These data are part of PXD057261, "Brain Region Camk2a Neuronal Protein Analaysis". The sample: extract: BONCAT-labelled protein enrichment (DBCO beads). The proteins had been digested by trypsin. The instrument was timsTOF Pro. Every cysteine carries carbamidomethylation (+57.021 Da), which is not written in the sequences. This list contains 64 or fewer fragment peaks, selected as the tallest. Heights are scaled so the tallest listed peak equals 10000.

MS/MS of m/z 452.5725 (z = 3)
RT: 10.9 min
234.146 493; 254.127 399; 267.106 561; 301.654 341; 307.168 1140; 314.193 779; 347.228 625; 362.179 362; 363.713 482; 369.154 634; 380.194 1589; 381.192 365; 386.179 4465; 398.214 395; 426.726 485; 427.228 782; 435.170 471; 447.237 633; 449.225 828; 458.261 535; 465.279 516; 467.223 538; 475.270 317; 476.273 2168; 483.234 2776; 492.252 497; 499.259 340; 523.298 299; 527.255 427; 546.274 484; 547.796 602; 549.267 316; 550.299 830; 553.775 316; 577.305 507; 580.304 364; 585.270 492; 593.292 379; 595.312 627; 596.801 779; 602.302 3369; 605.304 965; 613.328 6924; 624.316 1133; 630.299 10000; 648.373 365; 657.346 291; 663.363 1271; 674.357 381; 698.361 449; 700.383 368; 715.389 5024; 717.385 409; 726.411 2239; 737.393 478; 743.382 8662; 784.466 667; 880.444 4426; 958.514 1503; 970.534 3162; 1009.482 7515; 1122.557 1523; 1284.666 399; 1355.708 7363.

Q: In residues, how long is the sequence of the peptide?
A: A total of 11 residues.

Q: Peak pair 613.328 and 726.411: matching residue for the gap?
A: A residue mass of 113.084, that of leucine or isoleucine (L/I), matches the observed gap of 113.083.

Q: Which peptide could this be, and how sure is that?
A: NRDPFIHEISK (99%)

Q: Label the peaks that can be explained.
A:
  234.146 y2+ +SK
  347.228 y3+ +I
  476.273 y4+ +E
  613.328 y5+ +H
  307.168 y5++
  726.411 y6+ +I
  363.713 y6++
  970.534 y8+ +PF
  386.179 b3+ +NRD
  483.234 b4+ +P
  630.299 b5+ +F
  743.382 b6+ +I
  880.444 b7+ +H
  1009.482 b8+ +E
  1122.557 b9+ +I
  605.304 b10++ +S
  458.261 y4-H2O+
  595.312 y5-H2O+
  254.127 b2-NH3+
  369.154 b3-NH3+
  596.801 b10-NH3++
  602.302 a5+
  715.389 a6+
  1355.708 prec+
  267.106 int(HE)
  362.179 int(IHE-H2O)
  380.194 int(IHE)
  467.223 int(HEIS)
  624.316 int(PFIHE)
  737.393 int(PFIHEI)

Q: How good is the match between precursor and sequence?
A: A theoretical m/z of 452.5737 puts the error at -2.7 ppm.

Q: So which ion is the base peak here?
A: The signal at m/z 630.299 corresponds to b5+, namely the first 5 residues (NRDPF), charge 1+.

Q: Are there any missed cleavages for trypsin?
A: Missed after R2; count 1.

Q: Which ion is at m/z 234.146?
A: The m/z 234.146 peak is y2+, meaning the last 2 residues (SK), charge 1+.